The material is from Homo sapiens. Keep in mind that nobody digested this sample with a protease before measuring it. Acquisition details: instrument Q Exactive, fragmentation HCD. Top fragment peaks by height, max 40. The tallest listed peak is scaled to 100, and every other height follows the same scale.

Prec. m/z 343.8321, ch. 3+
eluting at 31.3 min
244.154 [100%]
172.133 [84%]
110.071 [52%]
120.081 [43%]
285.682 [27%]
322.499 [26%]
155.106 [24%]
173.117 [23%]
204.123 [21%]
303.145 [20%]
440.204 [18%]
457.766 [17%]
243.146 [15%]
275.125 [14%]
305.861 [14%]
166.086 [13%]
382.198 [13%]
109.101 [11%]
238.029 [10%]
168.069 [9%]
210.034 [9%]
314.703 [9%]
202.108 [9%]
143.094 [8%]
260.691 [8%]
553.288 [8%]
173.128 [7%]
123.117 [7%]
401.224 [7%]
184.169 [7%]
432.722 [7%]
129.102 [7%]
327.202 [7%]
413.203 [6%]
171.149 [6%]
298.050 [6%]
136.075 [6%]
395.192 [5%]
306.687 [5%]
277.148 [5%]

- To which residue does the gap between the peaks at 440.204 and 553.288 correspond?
  The peaks are 113.084 apart, matching leucine or isoleucine (L/I) with residue mass 113.084.

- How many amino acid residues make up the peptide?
  Residues: 8.

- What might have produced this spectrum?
  M[Oxidation]ESLIHHF 99%

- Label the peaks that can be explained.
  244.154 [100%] unknown
172.133 [84%] unknown
110.071 [52%] H immonium
120.081 [43%] F immonium
285.682 [27%] unknown
322.499 [26%] parent-CH4SO^3+
155.106 [24%] unknown
173.117 [23%] unknown
204.123 [21%] unknown
303.145 [20%] y2
440.204 [18%] y3
457.766 [17%] unknown
243.146 [15%] unknown
275.125 [14%] unknown
305.861 [14%] unknown
166.086 [13%] y1
382.198 [13%] unknown
109.101 [11%] unknown
238.029 [10%] unknown
168.069 [9%] unknown
210.034 [9%] unknown
314.703 [9%] unknown
202.108 [9%] unknown
143.094 [8%] unknown
260.691 [8%] unknown
553.288 [8%] y4
173.128 [7%] unknown
123.117 [7%] unknown
401.224 [7%] unknown
184.169 [7%] unknown
432.722 [7%] y7-H2O^2+
129.102 [7%] unknown
327.202 [7%] unknown
413.203 [6%] b4-CH4SO
171.149 [6%] unknown
298.050 [6%] unknown
136.075 [6%] unknown
395.192 [5%] unknown
306.687 [5%] unknown
277.148 [5%] y4^2+

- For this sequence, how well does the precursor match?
  Calc. m/z 343.8323, error -0.5 ppm.

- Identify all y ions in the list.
  y1, y2, y3 and y4.

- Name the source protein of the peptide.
  NADH dehydrogenase [ubiquinone] iron-sulfur protein 2, mitochondrial (NDUFS2, O75306), residues 375 to 382.